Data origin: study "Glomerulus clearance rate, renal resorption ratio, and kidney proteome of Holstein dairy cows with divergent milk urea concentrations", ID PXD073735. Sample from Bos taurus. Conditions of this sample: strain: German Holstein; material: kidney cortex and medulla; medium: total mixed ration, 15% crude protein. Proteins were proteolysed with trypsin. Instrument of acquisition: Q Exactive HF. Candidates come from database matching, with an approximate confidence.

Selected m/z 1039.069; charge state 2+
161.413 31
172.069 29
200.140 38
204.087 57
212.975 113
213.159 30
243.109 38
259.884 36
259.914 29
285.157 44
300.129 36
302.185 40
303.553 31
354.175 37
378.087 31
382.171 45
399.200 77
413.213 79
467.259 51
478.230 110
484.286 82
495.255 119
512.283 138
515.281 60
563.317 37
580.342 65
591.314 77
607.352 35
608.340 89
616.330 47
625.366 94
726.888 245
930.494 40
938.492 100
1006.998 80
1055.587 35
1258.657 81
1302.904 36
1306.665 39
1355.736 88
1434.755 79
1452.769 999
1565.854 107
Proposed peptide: IGNQVLPPGASLGSGLTPEAAK
How sure: 90%
Could also be: n/a
Modified residues: none
Theoretical neutral mass: 2076.1215 Da
From protein: FGGY carbohydrate kinase domain-containing protein (FGGY, A0AAA9TQQ4)
Measured neutral mass: 2076.123 Da
Order not fixed by the main ion series: I1-N3, G9-L12, G13-L16, P18-K22
Fragment ions: 200.140 is y2-H2O, 213.159 is int VL, 243.109 is int NQ, 285.157 is b3, 300.129 is int GNQ, 399.200 is int GNQV, 413.213 is b4, 484.286 is a5, 495.255 is b5-NH3, 512.283 is b5, 515.281 is y5, 607.352 is b6-H2O, 608.340 is b6-NH3, 616.330 is y6, 625.366 is b6, 726.888 is y16(2+), 930.494 is y10, 1258.657 is y14, 1434.755 is y16-H2O, 1452.769 is y16, 1565.854 is y17